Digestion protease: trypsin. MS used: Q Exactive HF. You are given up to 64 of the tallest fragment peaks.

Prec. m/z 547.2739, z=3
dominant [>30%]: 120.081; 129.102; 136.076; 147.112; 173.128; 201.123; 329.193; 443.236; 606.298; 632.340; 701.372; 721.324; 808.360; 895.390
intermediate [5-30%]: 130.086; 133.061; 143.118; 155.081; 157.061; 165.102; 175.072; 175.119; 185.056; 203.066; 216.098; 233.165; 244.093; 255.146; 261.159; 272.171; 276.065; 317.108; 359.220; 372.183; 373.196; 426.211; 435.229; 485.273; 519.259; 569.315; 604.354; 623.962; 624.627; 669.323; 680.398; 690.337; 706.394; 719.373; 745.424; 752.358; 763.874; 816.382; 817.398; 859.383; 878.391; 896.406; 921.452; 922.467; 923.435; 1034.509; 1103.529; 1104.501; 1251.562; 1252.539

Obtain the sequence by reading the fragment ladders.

Precursor m/z 547.2739 at 3+ works out to 1638.800 Da neutral mass.

y series read C-terminus first; origin at water plus a proton (19.018):
y1 175.119: +156.101 = R
y2 272.171: +97.052 = P
y3 329.193: +57.022 = G
y4 443.236: +114.043 = N
y5 606.298: +163.062 = Y
y6 721.324: +115.026 = D
y7 808.360: +87.036 = S
y8 895.390: +87.030 = S
y(n) 1251.562: +356.172 = a gap that this step does not resolve
Interval from the last y ion to the full peptide (MH+): 388.25 = a gap that this step does not resolve

Stepping through the b ions from the N-terminus, beginning from a proton (1.007):
b2 261.159: +260.152 = perhaps F + L/I (order unknown)
b(n) 632.340: +371.181 = a gap that this step does not resolve
b(n) 745.424: +113.084 = L/I
b(n) 1034.509: +289.085 = perhaps C(+57.02) + E (order unknown)

Across the two ladders, b 261.159 to the complement of y 1251.562: 128.09 = K
Across the two ladders, b 632.340 to the complement of y 1251.562: 243.09 = perhaps D + Q, or E + N, or G + W (order unknown)

Reading, N- to C-terminus: [260.152 Da]K[243.09 Da]LSSDYNGPR (unresolved stretches are given as masses). L = Leu or Ile.

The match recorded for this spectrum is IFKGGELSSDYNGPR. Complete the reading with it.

IF weighs 260.152, for the gap of 260.152.
GGE weighs 243.086, for the gap of 243.09.
The whole peptide comes to 1638.800 Da, against 1638.800 measured.

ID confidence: near certain, 99%
Interpreted peaks: 175.119 -> y1, 272.171 -> y2, 329.193 -> y3, 165.102 -> y3 2+, 443.236 -> y4, 606.298 -> y5, 721.324 -> y6, 808.360 -> y7, 895.390 -> y8, 1251.562 -> y12, 690.337 -> y13 2+, 261.159 -> b2, 632.340 -> b6, 745.424 -> b7, 1034.509 -> b10, 255.146 -> y2-NH3, 426.211 -> y4-NH3, 233.165 -> a2, 155.081 -> internal GP, 157.061 -> internal SS-H2O, 173.128 -> internal LS-CO, 175.072 -> internal SS, 185.056 -> internal SD-H2O, 201.123 -> internal LS, 203.066 -> internal SD, 244.093 -> internal GGE, 120.081 -> F immonium, 136.076 -> Y immonium